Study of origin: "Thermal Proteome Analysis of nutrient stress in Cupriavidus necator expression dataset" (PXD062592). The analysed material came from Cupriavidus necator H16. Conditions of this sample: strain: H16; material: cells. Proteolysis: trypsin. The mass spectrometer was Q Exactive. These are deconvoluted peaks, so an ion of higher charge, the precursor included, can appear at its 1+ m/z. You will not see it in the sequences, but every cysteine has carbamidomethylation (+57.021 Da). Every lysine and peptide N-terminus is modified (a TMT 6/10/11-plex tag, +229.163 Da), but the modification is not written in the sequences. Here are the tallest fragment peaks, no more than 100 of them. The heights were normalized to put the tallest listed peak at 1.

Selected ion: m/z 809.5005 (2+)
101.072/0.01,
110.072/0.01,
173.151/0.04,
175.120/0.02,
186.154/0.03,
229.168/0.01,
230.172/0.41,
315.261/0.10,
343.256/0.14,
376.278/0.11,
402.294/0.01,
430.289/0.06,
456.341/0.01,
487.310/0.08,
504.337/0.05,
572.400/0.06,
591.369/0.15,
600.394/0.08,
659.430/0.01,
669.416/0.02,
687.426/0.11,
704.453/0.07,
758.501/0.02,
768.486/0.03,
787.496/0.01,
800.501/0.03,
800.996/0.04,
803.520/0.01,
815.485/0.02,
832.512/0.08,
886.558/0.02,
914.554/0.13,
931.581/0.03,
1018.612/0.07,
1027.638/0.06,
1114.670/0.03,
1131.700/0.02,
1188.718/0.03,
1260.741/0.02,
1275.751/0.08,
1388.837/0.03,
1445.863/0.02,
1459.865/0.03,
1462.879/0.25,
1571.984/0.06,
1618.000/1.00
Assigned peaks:
prec	1618.000
cleaved tag	230.172
y3	591.369
b1	343.256
b7	914.554
y1	376.278
b5	687.426
a1	315.261
b3	487.310
b4	600.394
y10	1275.751
y5	832.512
y4	704.453
y7	1018.612
b2	430.289
b8	1027.638
a4	572.400
y2	504.337
prec-NH3++	800.996
y6	931.581
y9	1188.718
b9	1114.670
b6-H2O	768.486
prec-H2O++	800.501
y5-NH3	815.485
b5-H2O	669.416
a7	886.558
y8	1131.700
a5	659.430
a2	402.294
Imm-Q	101.072
ID: LSGLSVQISQK (confident, 99%)
Modifications: only the fixed ones
Calculated monoisotopic mass: 1616.9867 Da
Matched intensity: 84%
Bond coverage: 10 of 10
Measured neutral mass: 1616.986 Da
Order not fixed by the main ion series: none